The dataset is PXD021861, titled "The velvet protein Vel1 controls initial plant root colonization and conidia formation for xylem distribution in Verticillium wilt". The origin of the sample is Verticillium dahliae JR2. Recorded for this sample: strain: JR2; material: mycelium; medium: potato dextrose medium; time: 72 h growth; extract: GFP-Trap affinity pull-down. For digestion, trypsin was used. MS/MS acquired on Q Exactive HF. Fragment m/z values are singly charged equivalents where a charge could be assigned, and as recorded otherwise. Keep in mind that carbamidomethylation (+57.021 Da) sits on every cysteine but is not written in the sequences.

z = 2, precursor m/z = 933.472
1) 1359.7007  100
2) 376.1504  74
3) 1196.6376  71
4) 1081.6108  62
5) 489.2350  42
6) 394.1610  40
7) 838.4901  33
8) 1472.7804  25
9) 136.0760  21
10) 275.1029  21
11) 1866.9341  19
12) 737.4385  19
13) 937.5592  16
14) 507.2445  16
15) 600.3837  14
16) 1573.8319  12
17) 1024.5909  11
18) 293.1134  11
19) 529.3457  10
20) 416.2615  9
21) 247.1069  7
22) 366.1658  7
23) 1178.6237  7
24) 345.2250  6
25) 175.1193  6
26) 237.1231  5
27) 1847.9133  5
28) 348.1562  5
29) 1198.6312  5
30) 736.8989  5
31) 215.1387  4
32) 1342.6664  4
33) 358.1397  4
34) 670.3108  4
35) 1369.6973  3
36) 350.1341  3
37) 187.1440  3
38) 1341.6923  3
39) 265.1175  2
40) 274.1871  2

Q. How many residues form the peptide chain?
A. 17 residues.

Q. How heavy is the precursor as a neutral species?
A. First m/z − 1.00728, then × 2: 1864.929 Da.

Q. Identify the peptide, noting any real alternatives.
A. (+42.01)-SYTLYDGSVTHALAAVR - 0.99

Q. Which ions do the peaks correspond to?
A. y(13) (1359.70); b(3)-H2O (376.15); y(12) (1196.64); y(11) (1081.61); b(4)-H2O (489.24); b(3) (394.16); y(8) (838.49); y(14) (1472.78); imm. Y (136.08); b(2)-H2O (275.10); y(7) (737.44); y(9) (937.56); b(4) (507.24); y(6) (600.38); y(15) (1573.83); y(10) (1024.59); b(2) (293.11); y(5) (529.35); y(4) (416.26); a(3) (366.17); y(12)-H2O (1178.62); y(3) (345.23); y(1) (175.12); y(14)^2 (736.90); internal TL (215.14); y(13)-NH3 (1342.67); b(5) (670.31); internal TL-CO (187.14); y(13)-H2O (1341.69); a(2) (265.12); y(2) (274.19)